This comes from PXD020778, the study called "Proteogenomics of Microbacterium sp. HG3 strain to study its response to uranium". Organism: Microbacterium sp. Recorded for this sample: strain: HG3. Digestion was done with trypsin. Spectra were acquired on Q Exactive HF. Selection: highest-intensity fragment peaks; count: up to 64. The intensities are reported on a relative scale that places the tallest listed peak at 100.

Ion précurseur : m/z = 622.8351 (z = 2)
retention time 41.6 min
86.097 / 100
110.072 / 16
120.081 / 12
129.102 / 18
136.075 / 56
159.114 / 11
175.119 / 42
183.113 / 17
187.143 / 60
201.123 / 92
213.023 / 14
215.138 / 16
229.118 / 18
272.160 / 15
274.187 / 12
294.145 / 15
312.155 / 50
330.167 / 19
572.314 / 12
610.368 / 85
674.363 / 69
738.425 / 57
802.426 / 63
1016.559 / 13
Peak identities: 86.10 -> imm. L/I; 175.12 -> y1; 187.14 -> int. TL-CO; 201.12 -> a2; 215.14 -> int. TL; 229.12 -> b2; 272.16 -> int. TLG; 312.16 -> b3-H2O; 330.17 -> b3; 610.37 -> y6-CH4SO; 674.36 -> y6; 738.43 -> y8-CH4SO; 802.43 -> y8; 1016.56 -> y10
Best hit: EVTLGAPVVM(ox)GR
Chance of being right: 0.90
Modified residues: oxidation on M10; Molecular formula: C53H93N15O17S; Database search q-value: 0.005; Residues the ladder does not order: E1-V2, G5-A6, P7-G11